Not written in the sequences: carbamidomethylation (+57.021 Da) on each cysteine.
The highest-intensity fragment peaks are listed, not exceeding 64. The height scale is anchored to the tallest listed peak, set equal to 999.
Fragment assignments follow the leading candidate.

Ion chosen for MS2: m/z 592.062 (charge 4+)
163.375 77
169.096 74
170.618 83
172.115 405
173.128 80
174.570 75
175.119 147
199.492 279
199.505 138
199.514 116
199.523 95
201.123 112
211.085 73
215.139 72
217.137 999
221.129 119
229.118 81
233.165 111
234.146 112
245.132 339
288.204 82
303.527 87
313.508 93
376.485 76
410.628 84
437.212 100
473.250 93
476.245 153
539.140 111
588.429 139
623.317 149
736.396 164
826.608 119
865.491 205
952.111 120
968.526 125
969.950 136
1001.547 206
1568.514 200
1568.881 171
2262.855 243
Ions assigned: y2 +SK 234.146, y4 +NQ 476.245, y5 +F 623.317, y6 +L 736.396, y8 +HK 1001.547, b2 +ML 245.132, b4 +LD 473.250, a2 217.137
Suggested sequence: MLLDNDTFLTSLHKLFNQSK [90%]
PTMs: none; Chemical formula: C106H169N27O32S; Explained intensity: 34%; Bonds covered: 7 of 19; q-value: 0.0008; From protein: Signal recognition particle 14 kDa protein (A0A5K4F065); Protein positions: 1-20

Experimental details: Material from Schistosoma mansoni was analysed. Experimental condition: material: esophageal fragment; time: adult, 45 days after mouse infection. Proteolysis: trypsin.